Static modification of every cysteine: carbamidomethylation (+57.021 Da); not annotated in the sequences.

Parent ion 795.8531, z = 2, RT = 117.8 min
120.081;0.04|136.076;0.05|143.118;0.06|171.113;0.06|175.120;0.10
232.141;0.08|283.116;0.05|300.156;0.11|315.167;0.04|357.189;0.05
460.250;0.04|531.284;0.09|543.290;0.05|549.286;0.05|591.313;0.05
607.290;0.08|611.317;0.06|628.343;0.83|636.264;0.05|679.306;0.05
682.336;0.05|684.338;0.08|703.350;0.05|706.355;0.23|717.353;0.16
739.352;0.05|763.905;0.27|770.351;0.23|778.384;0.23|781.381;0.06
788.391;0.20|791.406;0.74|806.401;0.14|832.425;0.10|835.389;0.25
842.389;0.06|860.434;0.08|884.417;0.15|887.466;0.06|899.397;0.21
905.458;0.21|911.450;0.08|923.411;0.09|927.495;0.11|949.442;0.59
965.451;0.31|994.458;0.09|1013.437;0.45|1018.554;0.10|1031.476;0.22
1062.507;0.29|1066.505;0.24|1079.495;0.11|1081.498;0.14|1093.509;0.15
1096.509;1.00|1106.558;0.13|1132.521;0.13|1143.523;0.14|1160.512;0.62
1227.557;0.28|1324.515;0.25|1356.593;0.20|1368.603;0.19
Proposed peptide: AVEMFNEYM(+15.99)LDGR
Confidence: very strong
Modified residues: oxidation on M9 | Molecular formula: C68H103N17O23S2 | Theoretical neutral mass: 1589.6854 Da | Precursor error: +3.9 ppm | Share of listed intensity explained: 39% | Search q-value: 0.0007 | Observed mass: 1589.692 Da | Order taken from the database: A1-V2, L10-D11
Peak assignments:
mz,ion
120.081,Imm-F
136.076,Imm-Y
143.118,a2
171.113,b2
175.120,y1
232.141,y2
300.156,b3
460.250,y4
543.290,y5-64
607.290,y5
706.355,y6-64
770.351,y6
899.397,y7
949.442,y8-64
1013.437,y8
1096.509,y9-64
1160.512,y9
1227.557,y10-64
1356.593,y11-64

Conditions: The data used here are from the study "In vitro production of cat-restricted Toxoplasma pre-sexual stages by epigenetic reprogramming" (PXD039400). The study's record names Homo sapiens and Toxoplasma gondii RH. Proteolysis: trypsin. Run on Q Exactive HF.